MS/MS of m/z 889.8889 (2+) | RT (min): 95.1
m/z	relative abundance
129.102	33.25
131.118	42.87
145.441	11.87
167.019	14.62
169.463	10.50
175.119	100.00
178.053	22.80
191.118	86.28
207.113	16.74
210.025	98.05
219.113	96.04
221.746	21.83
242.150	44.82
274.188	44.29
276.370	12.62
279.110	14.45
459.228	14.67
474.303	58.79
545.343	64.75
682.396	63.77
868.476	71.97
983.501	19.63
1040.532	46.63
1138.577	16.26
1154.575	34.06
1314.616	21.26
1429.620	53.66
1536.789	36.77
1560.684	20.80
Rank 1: AFMDC(cam)NGDWHATVVR, very strong, 99%
Modifications: carbamidomethylation on C5
Calculated mass: 1777.7665 Da
Precursor mass error: -1.8 ppm
Intensity explained: 65%
Cleavages seen: 12 of 14
Protein match: Uncharacterized protein (LtaPh_0304900, A0A640KCT2)
Species: Leishmania tarentolae
Observed mass: 1777.763 Da
Order taken from the database: A1-F2, T12-V13
Fragment matches:
y1+	175.119
y2+	274.188
y4+	474.303
y5+	545.343
y6+	682.396
y7+	868.476
y8+	983.501
y9+	1040.532
y10+	1154.575
y11+	1314.616
y12+	1429.620
y13+	1560.684
b2+	219.113
a2+	191.118

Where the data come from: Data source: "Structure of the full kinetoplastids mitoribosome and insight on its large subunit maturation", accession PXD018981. Species listed for the study: Leishmania tarentolae and Trypanosoma cruzi cruzi. For digestion, trypsin was used. Instrument and fragmentation method: Q Exactive, HCD.